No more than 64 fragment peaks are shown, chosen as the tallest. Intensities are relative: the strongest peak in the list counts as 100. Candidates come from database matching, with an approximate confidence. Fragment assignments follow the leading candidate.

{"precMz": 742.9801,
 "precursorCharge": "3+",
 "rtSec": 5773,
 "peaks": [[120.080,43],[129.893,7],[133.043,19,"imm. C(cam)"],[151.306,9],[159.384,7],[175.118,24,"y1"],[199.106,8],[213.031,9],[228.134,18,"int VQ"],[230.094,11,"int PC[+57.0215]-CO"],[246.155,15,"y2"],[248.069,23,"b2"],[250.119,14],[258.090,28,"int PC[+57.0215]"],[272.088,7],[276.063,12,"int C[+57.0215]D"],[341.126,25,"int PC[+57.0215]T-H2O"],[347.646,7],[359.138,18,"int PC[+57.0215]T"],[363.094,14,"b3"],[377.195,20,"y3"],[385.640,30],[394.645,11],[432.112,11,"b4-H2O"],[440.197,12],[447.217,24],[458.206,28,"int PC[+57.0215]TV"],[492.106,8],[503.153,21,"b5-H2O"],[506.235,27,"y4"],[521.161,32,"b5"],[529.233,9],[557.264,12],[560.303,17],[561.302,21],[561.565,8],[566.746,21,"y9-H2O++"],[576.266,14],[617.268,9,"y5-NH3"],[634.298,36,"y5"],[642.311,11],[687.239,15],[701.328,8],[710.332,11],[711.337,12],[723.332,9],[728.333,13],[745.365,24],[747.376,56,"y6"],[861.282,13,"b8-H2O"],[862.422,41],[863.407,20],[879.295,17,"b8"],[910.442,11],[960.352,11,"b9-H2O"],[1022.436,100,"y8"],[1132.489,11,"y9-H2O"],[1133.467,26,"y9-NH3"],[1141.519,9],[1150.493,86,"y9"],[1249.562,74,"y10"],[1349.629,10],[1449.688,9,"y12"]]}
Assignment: SC[+57.0215]DSAPC[+57.0215]TVVQC[+57.0215]DLQEMAR
Reliability: 0.99
Mods: carbamidomethylation on C2, carbamidomethylation on C7 and carbamidomethylation on C12
Elemental formula: C86H143N27O34S4
Cleavages seen: 14 of 18
Organism: Homo sapiens
Cleavage: one end was not made by the enzyme

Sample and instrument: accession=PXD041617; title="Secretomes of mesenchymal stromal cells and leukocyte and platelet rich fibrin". This one is from Homo sapiens. Digested with trypsin. The measurements used LTQ Orbitrap Elite as the mass spectrometer and HCD for fragmentation.